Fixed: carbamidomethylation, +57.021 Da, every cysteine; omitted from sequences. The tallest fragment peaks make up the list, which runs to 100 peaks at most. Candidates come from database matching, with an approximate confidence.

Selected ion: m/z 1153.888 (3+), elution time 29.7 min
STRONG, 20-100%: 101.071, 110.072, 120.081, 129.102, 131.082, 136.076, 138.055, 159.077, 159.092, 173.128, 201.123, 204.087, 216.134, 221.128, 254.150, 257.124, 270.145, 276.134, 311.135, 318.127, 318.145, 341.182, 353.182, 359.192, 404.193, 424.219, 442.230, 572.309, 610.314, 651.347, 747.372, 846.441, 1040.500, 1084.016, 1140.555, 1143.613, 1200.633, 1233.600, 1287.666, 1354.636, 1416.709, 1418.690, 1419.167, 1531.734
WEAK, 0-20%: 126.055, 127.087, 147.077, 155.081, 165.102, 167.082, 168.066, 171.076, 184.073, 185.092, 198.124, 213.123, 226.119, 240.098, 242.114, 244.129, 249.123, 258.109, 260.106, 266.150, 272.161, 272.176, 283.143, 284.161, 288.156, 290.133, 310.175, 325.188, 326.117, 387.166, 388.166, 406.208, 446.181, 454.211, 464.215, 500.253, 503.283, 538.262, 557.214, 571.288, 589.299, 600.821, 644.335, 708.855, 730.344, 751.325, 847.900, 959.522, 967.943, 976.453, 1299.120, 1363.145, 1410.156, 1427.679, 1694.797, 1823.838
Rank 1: ASLSTFQQMWISKQEYDESGPSIVHRKCF (99%)
PTMs: only the fixed ones
Molecular formula: C153H231N41O47S2
Matched intensity: 71%
Bonds covered: 23 of 28
Measured neutral mass: 3458.642 Da
Residues the ladder does not order: A1-S2, T5-Q7, P21-S22, C28-F29
Fragment assignments: 101.071 (immonium Q), 110.072 (immonium H), 120.081 (immonium F), 127.087 (internal GP-CO), 131.082 (a2), 136.076 (immonium Y), 155.081 (internal GP), 159.077 (b2), 159.092 (immonium W), 167.082 (internal PS-H2O), 173.128 (internal SL-CO), 185.092 (internal PS), 198.124 (internal SK-H2O), 201.123 (internal SL), 216.134 (internal SK), 221.128 (internal TF-CO), 240.098 (internal QE-H2O), 242.114 (internal SGP), 249.123 (internal TF), 254.150 (b3-H2O), 257.124 (internal QQ), 258.109 (internal QE), 260.106 (internal QM), 270.145 (internal SLS-H2O), 272.161 (b3), 276.134 (internal FQ), 288.156 (internal SLS), 290.133 (internal MW-CO), 318.127 (internal MW), 326.117 (y2), 341.182 (b4-H2O), 359.192 (b4), 388.166 (internal QQM), 404.193 (internal FQQ), 442.230 (b5-H2O), 454.211 (y3), 464.215 (internal STFQ), 572.309 (y9^2), 589.299 (b6-H2O), 600.821 (y10^2), 610.314 (y4), 644.335 (y11^2), 708.855 (y12^2), 730.344 (y5-NH3), 747.372 (y5), 846.441 (y6), 847.900 (y14^2), 959.522 (y7), 967.943 (y16-NH3^2), 976.453 (y16^2), 1040.500 (y17^2), 1084.016 (y18^2), 1140.555 (y19^2), 1143.613 (y9), 1200.633 (y10), 1233.600 (y20^2), 1287.666 (y11), 1299.120 (y21^2), 1354.636 (y22-NH3^2), 1363.145 (y22^2), 1416.709 (y12), 1531.734 (y13), 1694.797 (y14), 1823.838 (y15)

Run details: The sample originates from Homo sapiens. MS/MS fragmentation: HCD.